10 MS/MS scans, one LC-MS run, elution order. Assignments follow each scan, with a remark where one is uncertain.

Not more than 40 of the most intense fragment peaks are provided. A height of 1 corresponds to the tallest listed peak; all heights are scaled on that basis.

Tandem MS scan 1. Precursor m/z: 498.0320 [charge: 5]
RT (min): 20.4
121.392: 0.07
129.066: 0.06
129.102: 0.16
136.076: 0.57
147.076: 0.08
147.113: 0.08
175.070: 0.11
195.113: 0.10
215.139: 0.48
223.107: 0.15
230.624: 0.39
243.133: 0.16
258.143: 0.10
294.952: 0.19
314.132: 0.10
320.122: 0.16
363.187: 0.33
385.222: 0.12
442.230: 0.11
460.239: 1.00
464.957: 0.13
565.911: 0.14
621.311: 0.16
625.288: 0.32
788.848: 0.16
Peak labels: 460.239 = y4, 136.076 = Y immonium, 215.139 = internal EL-CO, 230.624 = y4++, 363.187 = y3, 243.133 = internal EL, 320.122 = b3-H2O, 129.102 = y1-H2O, 175.070 = b2, 442.230 = y4-H2O, 258.143 = y2-H2O, 314.132 = internal PSE, 147.076 = a2, 147.113 = y1
Candidates:
* SSYPDHKEGEDPNKAEELPSEK, probability 0.60
* something else, probability 0.40
Precursor neutral mass: 2485.124 Da

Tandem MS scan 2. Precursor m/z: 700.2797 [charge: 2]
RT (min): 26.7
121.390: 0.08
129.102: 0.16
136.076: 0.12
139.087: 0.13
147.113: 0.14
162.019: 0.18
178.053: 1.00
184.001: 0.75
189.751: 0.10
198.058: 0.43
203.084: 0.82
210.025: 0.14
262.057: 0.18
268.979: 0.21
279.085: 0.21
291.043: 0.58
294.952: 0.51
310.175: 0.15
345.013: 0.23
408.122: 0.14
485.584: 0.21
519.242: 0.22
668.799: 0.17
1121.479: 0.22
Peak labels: 519.242 = y4, 1121.479 = y9, 279.085 = b2, 129.102 = y1-H2O, 147.113 = y1, 408.122 = b3
Candidates:
* MM[Oxidation]EDMNLNEEK, probability 0.65
* M[Oxidation]MEDMNLNEEK, probability 0.25
Positional isomers that this scan does not fully resolve.
Protein's organism: Homo sapiens; Precursor neutral mass: 1398.545 Da

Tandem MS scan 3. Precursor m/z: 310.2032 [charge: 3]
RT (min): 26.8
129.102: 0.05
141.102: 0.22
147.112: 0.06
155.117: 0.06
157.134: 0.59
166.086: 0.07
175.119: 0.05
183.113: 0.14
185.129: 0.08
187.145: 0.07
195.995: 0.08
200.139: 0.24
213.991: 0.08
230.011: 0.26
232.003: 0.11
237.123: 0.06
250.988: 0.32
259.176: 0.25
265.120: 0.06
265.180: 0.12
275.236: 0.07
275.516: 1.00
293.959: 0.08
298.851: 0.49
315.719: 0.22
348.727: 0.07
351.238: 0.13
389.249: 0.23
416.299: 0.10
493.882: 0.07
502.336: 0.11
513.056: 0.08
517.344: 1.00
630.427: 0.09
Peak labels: 517.344 = y4, 259.176 = y4++, 200.139 = a2, 315.719 = y5++, 351.238 = y6++, 416.299 = y3, 630.427 = y5, 147.112 = y1, 129.102 = y1-H2O
Candidates:
* NLAITLRK, probability 0.99
Monoisotopic mass: 927.5866 Da; Precursor neutral mass: 927.588 Da

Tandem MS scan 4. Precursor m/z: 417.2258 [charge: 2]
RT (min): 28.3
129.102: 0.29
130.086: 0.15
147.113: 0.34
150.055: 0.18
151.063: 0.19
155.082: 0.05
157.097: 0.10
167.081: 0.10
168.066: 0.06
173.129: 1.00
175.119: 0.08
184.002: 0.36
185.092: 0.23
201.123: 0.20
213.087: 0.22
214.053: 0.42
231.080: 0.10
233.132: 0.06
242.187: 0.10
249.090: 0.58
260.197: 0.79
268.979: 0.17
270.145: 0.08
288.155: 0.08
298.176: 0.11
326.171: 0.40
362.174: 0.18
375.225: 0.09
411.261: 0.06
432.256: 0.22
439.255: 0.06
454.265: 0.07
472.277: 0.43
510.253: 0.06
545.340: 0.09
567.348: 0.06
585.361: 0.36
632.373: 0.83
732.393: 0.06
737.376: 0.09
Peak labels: 260.197 = y2, 249.090 = b2, 472.277 = y4, 326.171 = internal LPD, 585.361 = y5, 147.113 = y1, 129.102 = y1-H2O, 185.092 = b2-CH4SO, 362.174 = b3, 130.086 = y1-NH3, 298.176 = b3-CH4SO, 242.187 = y2-H2O, 231.080 = b2-H2O, 375.225 = y3, 454.265 = y4-H2O, 510.253 = b5-CH4SO, 567.348 = y5-H2O, 732.393 = y6, 439.255 = internal LPDL
Candidates:
* TM[Oxidation]LPDLK, probability 0.99
Monoisotopic mass: 832.4364 Da; Protein's organism: Homo sapiens; Precursor neutral mass: 832.437 Da

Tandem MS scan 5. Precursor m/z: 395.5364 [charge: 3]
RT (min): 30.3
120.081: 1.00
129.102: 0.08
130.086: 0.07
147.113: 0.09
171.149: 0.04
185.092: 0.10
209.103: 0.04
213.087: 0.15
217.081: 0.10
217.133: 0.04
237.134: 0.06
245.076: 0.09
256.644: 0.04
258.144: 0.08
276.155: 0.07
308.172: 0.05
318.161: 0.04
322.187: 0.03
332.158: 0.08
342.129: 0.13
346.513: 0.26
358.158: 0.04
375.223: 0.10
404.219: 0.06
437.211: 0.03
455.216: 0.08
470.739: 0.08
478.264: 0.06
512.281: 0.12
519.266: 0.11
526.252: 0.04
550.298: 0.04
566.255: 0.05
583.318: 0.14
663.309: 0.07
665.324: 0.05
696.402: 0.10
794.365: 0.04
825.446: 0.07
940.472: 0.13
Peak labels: 120.081 = F immonium, 346.513 = y9+++, 213.087 = internal PD, 583.318 = y5, 940.472 = y8, 342.129 = internal PDE, 512.281 = y4, 519.266 = y9++, 375.223 = y3, 696.402 = y6, 185.092 = internal PD-CO, 217.081 = internal DE-CO, 245.076 = internal DE, 147.113 = y1, 470.739 = y8++, 332.158 = a3, 455.216 = internal PDEL, 129.102 = y1-H2O, 258.144 = y2-H2O, 663.309 = internal PDELAH, 825.446 = y7, 276.155 = y2, 130.086 = y1-NH3, 404.219 = y7-H2O++, 237.134 = internal HV, 308.172 = internal AHV, 209.103 = internal AH, 256.644 = y4++, 217.133 = a2, 358.158 = internal DEL, 526.252 = internal PDELA, 322.187 = internal LAH, 437.211 = internal AHVE
Candidates:
* FPDELAHVEK, probability 0.99
Monoisotopic mass: 1183.5873 Da; Protein's organism: Homo sapiens; Precursor neutral mass: 1183.587 Da

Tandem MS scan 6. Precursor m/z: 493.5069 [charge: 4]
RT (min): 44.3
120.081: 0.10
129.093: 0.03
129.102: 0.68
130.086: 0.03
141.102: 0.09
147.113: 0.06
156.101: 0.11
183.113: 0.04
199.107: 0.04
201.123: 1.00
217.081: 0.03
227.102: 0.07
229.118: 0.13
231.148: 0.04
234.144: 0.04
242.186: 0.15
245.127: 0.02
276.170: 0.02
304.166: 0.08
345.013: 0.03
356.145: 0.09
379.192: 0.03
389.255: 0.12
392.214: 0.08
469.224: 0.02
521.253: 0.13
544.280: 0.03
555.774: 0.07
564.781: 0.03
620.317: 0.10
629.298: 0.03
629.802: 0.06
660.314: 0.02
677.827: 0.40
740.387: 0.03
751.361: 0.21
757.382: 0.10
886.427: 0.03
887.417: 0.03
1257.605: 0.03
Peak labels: 201.123 = a2, 129.102 = y1-H2O, 677.827 = y12++, 751.361 = y13++, 242.186 = internal LK, 229.118 = b2, 521.253 = y5, 389.255 = internal LKF, 757.382 = y7, 620.317 = y6, 120.081 = F immonium, 356.145 = internal PEE, 392.214 = y4, 227.102 = internal PE, 555.774 = y10-H2O++, 147.113 = y1, 234.144 = y2, 199.107 = internal PE-CO, 886.427 = y8, 379.192 = y7++, 564.781 = y10++, 629.298 = y11++, 217.081 = internal ES, 1257.605 = y11, 130.086 = y1-NH3, 245.127 = internal FP, 276.170 = internal KF
Candidates:
* DILKFPEELEHVESASK, probability 0.99
Monoisotopic mass: 1969.9997 Da; Protein's organism: Homo sapiens; Precursor neutral mass: 1969.998 Da

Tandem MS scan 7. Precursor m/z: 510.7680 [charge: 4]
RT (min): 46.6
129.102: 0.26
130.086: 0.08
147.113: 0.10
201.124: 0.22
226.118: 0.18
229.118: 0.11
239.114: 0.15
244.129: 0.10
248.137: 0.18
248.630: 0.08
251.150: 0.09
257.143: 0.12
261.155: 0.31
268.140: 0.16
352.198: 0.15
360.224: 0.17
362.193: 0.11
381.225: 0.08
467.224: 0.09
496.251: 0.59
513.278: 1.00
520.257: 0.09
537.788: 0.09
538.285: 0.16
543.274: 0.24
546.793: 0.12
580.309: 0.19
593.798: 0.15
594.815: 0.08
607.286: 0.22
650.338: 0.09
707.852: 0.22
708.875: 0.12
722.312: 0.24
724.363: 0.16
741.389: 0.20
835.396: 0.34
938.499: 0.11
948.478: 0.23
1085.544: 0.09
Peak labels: 513.278 = b4, 496.251 = b4-NH3, 835.396 = y7, 261.155 = y2, 129.102 = y1-H2O, 543.274 = y9++, 722.312 = y6, 948.478 = y8, 707.852 = y12++, 607.286 = y5, 201.124 = internal LD-CO, 741.389 = b6, 248.137 = b4-H2O++, 360.224 = y3, 538.285 = b9-NH3++, 268.140 = b2-NH3, 724.363 = b6-NH3, 593.798 = y10++, 239.114 = internal TH, 352.198 = internal LTH, 546.793 = b9++, 257.143 = b4++, 708.875 = b12-NH3++, 938.499 = b8-NH3, 229.118 = internal LD, 362.193 = b6-H2O++, 244.129 = y2-NH3, 147.113 = y1, 650.338 = y11++, 520.257 = y4, 251.150 = internal HL, 467.224 = internal DLTH, 537.788 = b9-H2O++, 1085.544 = y9, 248.630 = b4-NH3++, 381.225 = b3-NH3, 130.086 = y1-NH3
Candidates:
* QRLDIDLTHLIDSC[Carbamidomethyl]VNK, probability 0.99
Monoisotopic mass: 2039.0470 Da; Protein's organism: Homo sapiens; Precursor neutral mass: 2039.043 Da

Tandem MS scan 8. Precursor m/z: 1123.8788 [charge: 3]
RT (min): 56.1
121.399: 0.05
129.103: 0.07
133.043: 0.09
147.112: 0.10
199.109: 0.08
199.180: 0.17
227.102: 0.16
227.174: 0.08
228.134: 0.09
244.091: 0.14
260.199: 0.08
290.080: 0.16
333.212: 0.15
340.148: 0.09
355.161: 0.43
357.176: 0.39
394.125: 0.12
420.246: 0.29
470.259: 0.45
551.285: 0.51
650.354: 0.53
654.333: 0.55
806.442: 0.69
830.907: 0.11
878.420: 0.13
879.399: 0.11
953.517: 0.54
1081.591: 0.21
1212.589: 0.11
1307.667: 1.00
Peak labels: 1307.667 = y12, 806.442 = y8, 654.333 = y12++, 953.517 = y9, 650.354 = y6, 551.285 = y5, 470.259 = b4, 355.161 = internal PEQ, 357.176 = internal LNE, 420.246 = y4, 199.180 = a2, 227.102 = internal EP, 290.080 = internal C[Carbamidomethyl]E, 333.212 = y3, 244.091 = internal NE, 394.125 = internal YDD, 830.907 = b14++, 147.112 = y1, 133.043 = C(cam) immonium, 228.134 = internal LN, 227.174 = b2, 199.109 = internal EP-CO, 129.103 = y1-H2O
Candidates:
* ILNELAELKNEYDDLC[Carbamidomethyl]EPEQFGVVMSSVK, probability 0.90
Monoisotopic mass: 3368.6156 Da; Protein's organism: Homo sapiens; Precursor neutral mass: 3368.615 Da

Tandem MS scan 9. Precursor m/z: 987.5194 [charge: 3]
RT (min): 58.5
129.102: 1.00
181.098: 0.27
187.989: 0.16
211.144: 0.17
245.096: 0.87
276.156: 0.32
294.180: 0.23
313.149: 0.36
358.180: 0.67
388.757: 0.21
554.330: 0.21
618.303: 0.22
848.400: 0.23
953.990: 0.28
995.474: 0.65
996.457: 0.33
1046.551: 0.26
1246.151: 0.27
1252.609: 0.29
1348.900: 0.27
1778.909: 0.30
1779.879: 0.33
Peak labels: 129.102 = y1-H2O, 245.096 = b2, 358.180 = b3, 995.474 = y8, 313.149 = internal PSQ, 276.156 = y2, 1252.609 = y11, 953.990 = y17++, 181.098 = b2-CH4SO, 848.400 = y7, 294.180 = b3-CH4SO, 618.303 = y5, 211.144 = internal PL
Candidates:
* M[Oxidation]PLLNWVALKPSQITGTVFTELNDEK, probability 0.90
Monoisotopic mass: 2959.5365 Da; Protein's organism: Homo sapiens; Precursor neutral mass: 2959.536 Da

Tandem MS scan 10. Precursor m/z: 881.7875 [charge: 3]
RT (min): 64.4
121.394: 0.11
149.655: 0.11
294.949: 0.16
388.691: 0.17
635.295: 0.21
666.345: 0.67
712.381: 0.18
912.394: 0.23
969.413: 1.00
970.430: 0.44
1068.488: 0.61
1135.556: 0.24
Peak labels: 969.413 = y9, 666.345 = b12-H2O++, 1068.488 = y10, 1135.556 = b10, 912.394 = y8, 635.295 = y6
Candidates:
* KSESFSNLLEITLLVGNYMNAGSR, probability 0.60
* something else, probability 0.40
Precursor neutral mass: 2642.341 Da

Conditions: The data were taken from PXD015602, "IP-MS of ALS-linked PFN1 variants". Source species: Homo sapiens. Digest: trypsin. Peptides were fragmented with HCD and the spectra were recorded on Q Exactive.